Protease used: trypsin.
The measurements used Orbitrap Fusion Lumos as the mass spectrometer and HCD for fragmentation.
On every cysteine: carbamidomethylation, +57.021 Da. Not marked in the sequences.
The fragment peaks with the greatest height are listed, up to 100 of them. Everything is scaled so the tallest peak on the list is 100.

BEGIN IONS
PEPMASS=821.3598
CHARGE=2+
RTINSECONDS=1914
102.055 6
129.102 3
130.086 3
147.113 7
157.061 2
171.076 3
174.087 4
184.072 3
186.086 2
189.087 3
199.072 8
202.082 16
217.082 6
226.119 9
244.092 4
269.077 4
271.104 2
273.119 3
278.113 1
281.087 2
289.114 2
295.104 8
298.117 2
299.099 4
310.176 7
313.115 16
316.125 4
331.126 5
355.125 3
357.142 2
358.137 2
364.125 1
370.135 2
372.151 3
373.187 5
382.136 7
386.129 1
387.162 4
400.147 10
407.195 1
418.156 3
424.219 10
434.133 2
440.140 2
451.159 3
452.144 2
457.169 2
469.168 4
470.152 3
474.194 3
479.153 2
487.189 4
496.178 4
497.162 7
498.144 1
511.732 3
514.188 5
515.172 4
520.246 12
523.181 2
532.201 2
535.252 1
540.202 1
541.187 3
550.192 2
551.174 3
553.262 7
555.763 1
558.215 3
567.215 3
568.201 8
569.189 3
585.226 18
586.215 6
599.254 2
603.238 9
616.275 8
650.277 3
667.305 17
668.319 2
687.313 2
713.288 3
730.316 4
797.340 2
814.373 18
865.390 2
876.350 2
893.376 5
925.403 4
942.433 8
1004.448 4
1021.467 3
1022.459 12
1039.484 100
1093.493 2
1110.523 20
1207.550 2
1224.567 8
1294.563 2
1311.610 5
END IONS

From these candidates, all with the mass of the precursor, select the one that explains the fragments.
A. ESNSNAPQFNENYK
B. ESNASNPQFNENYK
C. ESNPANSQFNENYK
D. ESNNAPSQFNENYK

Candidate A.

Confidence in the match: 0.99
Peak annotations: [(102.055, "a1"), (129.102, "y1-H2O"), (130.086, "y1-NH3"), (147.113, "y1"), (174.087, "internal SN-CO"), (184.072, "internal SN-H2O"), (186.086, "internal NA"), (189.087, "a2"), (199.072, "b2-H2O"), (202.082, "internal SN"), (217.082, "b2"), (226.119, "internal PQ"), (244.092, "internal NE"), (271.104, "internal SNS-H2O"), (273.119, "internal SNA"), (278.113, "internal NY"), (289.114, "internal SNS"), (298.117, "internal NSN-H2O"), (310.176, "y2"), (313.115, "b3-H2O"), (316.125, "internal NSN"), (331.126, "b3"), (358.137, "internal NEN"), (373.187, "internal PQF"), (387.162, "internal NSNA"), (400.147, "b4-H2O"), (407.195, "y3-NH3"), (418.156, "b4"), (424.219, "y3"), (511.732, "y8-NH3 2+"), (514.188, "b5-H2O"), (515.172, "b5-NH3"), (520.246, "y8 2+"), (532.201, "b5"), (535.252, "y4-H2O"), (553.262, "y4"), (555.763, "y9 2+"), (585.226, "b6-H2O"), (586.215, "b6-NH3"), (603.238, "b6"), (616.275, "internal PQFNE"), (650.277, "y5-NH3"), (667.305, "y5"), (730.316, "internal PQFNEN"), (797.340, "y6-NH3"), (814.373, "y6"), (925.403, "y7-NH3"), (942.433, "y7"), (1021.467, "y8-H2O"), (1022.459, "y8-NH3"), (1039.484, "y8"), (1093.493, "y9-NH3"), (1110.523, "y9"), (1224.567, "y10"), (1294.563, "y11-NH3")]